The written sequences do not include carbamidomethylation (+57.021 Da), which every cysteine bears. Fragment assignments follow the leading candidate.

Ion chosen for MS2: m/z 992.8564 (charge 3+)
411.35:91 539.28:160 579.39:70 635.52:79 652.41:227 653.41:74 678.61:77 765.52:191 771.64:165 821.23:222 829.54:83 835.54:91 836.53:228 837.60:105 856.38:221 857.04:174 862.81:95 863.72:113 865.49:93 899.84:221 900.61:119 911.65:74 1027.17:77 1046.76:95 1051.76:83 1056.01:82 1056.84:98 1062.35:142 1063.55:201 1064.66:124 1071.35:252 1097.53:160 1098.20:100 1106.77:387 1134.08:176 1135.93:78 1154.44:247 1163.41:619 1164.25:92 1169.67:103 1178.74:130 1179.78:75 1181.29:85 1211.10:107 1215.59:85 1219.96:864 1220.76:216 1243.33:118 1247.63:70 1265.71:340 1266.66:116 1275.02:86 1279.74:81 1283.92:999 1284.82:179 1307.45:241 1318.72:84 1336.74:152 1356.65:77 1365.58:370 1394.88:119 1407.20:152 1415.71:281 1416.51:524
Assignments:
y3 411.35
y4 539.28
y5 652.41
y6 765.52
y7 836.53
y9 1063.55
y10 1178.74
y11 1265.71
y12 1336.74
y19^2 1056.01
b6 579.39
b7 678.61
b15^2 771.64
b16^2 821.23
b17^2 856.38
b18^2 899.84
b21^2 1071.35
b22^2 1106.77
b23^2 1163.41
b24^2 1219.96
b25^2 1283.92
b26^2 1365.58
b27^2 1415.71
y5-17 635.52
y11-18 1247.63
y12-18 1318.72
y5+i 653.41
y7+i 837.60
y9+i 1064.66
y10+i 1179.78
y11+i 1266.66
Plausible peptides:
1. DGPPLVVGMGKDEVFVASDVQALIQYTK [0.99]
Modifications: none
Formula: C134H214N32O42S
Theoretical neutral mass: 2975.5314 Da
Mass error: +5.4 ppm
Bonds covered: 15 of 27
Protein match: Glutamine--fructose-6-phosphate aminotransferase [isomerizing] (glmS, A0A1Z3N4T2)
Protein's organism: Bdellovibrio bacteriovorus
Residues the ladder does not order: D1-V6, G8-M9, G10-F15, V20-Q21

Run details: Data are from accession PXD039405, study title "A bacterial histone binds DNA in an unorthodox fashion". Sample details: organism: Bdellovibrio bacteriovorus; material: cells; extract: sucrose gradient top fraction (soluble cytosolic proteins); method: LTQ Orbitrap Velos, CID, 120 min stepped gradient. Proteolytic enzyme: trypsin. Fragmentation mode: CID. Fragment m/z values are accurate only to about 0.5.